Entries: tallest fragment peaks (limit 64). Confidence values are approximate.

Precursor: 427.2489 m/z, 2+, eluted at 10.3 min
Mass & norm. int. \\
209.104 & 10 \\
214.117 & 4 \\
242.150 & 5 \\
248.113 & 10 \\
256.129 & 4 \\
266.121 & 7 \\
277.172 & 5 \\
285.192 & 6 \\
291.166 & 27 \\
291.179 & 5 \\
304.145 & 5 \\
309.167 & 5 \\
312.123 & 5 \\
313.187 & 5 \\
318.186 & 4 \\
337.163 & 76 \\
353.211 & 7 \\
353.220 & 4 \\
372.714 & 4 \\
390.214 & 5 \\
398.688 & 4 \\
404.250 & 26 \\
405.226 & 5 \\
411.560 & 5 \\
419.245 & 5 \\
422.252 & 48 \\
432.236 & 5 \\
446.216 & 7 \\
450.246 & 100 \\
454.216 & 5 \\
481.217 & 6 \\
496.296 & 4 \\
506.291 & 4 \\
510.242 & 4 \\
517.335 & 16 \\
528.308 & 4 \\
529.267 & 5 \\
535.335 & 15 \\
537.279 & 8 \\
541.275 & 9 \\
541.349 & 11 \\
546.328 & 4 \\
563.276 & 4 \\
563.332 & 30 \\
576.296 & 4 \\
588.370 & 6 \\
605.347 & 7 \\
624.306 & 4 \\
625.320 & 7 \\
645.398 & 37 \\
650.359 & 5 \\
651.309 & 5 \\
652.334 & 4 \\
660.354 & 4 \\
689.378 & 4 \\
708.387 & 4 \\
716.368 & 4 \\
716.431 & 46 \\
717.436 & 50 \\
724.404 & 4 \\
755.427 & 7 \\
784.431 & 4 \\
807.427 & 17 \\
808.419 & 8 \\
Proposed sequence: HAGAIISGK, 99%
Molecular formula: C37H64N12O11 | Precursor error: +1.8 ppm | Matched intensity: 63% | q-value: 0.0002 | Observed mass: 852.483 Da | Termini: one end was not made by the enzyme
Assignments:
- b_2+, 209.104
- internal GAI, 242.150
- b_3-H2O+, 248.113
- b_3+, 266.121
- y_3+, 291.166
- a_4+, 309.167
- internal AGAI, 313.187
- b_4+, 337.163
- y_4+, 404.250
- a_5+, 422.252
- b_5-H2O+, 432.236
- b_5+, 450.246
- y_5+, 517.335
- a_6+, 535.335
- b_6+, 563.332
- y_6+, 588.370
- y_7+, 645.398
- b_7+, 650.359
- b_8-H2O+, 689.378
- y_8+, 716.431

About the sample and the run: Sampled organism(s): Adineta vaga. Experimental condition: material: whole animal soluble protein extract. The proteins were cleaved with trypsin. Mass spectrometer: timsTOF Pro.